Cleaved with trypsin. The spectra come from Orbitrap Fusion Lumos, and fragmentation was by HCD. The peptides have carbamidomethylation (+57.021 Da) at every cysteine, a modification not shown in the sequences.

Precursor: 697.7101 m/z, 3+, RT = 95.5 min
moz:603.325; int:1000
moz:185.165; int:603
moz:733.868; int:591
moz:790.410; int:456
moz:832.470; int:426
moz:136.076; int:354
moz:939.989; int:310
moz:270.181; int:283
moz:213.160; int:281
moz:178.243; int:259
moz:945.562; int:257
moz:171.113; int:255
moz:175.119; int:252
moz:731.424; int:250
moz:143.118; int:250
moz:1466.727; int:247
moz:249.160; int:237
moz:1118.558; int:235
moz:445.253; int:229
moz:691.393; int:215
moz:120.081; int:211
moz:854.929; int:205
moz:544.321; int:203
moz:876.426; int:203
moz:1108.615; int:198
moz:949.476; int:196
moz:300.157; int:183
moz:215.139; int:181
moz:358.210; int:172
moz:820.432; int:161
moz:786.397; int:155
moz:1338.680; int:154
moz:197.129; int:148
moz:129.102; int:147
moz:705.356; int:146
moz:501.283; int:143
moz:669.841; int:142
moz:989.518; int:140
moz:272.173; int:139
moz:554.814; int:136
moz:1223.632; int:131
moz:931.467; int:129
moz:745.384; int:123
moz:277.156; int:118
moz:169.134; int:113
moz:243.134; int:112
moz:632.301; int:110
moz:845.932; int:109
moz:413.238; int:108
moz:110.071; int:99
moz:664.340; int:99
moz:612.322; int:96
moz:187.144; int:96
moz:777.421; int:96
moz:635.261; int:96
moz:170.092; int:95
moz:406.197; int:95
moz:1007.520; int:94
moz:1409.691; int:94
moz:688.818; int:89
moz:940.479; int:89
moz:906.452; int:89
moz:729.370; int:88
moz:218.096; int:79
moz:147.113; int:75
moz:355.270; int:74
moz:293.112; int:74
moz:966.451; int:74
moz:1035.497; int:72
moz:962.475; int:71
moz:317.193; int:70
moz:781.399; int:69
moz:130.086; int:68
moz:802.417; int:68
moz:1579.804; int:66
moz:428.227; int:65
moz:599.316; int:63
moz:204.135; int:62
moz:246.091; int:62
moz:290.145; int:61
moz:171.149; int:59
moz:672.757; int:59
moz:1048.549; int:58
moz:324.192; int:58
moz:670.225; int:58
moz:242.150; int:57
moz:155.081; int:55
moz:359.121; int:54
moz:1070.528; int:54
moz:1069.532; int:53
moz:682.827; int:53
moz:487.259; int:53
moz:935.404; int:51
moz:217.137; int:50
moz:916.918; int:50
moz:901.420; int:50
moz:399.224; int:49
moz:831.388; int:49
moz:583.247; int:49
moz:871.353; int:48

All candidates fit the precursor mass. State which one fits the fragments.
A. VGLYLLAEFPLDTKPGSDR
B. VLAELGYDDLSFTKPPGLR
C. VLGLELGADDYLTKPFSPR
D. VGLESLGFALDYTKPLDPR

Selected: C, VLGLELGADDYLTKPFSPR. Matches among the b and y ions: 3 for A, 4 for B, 22 for C and 4 for D.

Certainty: confident, 99%
Ion assignments: immonium F 120.081, immonium Y 136.076, internal LG-CO 143.118, internal LG 171.113, y1 175.119, a2 185.165, internal LT-CO 187.144, internal LT-H2O 197.129, b2 213.160, internal LT 215.139, internal LGA 242.150, internal LE 243.134, internal YL-CO 249.160, b3 270.181, y2 272.173, internal YL 277.156, internal GLE 300.157, internal GADD 359.121, internal LGLE 413.238, y9++ 554.814, y5 603.325, y10++ 612.322, y11++ 669.841, y12++ 705.356, y6 731.424, y13++ 733.868, y14-H2O++ 781.399, y14++ 790.410, y7 832.470, y15-H2O++ 845.932, y15++ 854.929, y17-NH3++ 931.467, y17++ 939.989, y8 945.562, y9 1108.615, y10 1223.632, y11 1338.680, y12 1409.691, y13 1466.727, y14 1579.804